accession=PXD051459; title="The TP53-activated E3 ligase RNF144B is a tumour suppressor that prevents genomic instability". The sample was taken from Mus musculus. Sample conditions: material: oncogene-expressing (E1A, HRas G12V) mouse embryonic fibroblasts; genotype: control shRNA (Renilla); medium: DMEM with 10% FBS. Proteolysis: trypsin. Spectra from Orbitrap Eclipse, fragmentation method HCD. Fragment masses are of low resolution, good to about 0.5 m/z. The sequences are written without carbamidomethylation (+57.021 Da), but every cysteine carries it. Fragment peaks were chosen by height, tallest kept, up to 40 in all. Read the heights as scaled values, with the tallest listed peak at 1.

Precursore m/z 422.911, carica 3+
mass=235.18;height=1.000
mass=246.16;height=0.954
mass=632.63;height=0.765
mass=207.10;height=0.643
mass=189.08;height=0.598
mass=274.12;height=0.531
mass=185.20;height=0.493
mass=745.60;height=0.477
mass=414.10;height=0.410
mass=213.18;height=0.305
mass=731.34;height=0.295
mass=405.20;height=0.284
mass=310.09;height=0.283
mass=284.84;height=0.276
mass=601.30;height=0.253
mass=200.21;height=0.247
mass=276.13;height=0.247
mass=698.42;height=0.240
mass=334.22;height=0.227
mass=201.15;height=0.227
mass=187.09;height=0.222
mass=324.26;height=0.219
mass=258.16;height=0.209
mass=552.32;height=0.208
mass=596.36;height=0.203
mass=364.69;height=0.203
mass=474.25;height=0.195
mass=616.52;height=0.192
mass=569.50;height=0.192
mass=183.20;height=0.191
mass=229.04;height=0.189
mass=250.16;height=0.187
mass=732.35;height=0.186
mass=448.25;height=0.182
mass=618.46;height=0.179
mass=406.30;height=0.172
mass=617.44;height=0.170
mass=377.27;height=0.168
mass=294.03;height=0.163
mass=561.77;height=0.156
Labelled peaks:
- 200.21: y2-H2O
- 276.13: b5-H2O^2 or y5-H2O^2
- 569.50: y5 or b5
- 698.42: y6 or b6
Rank 1: DRLALELHTAK [0.90]
Modified residues: none; Monoisotopic mass: 1265.7092 Da; Share of listed intensity explained: 7%; From protein: Pericentrin (Pcnt, P48725); Taxon: Mus musculus; Neutral mass: 1265.711 Da; Residues whose order the peaks leave open: D1-K11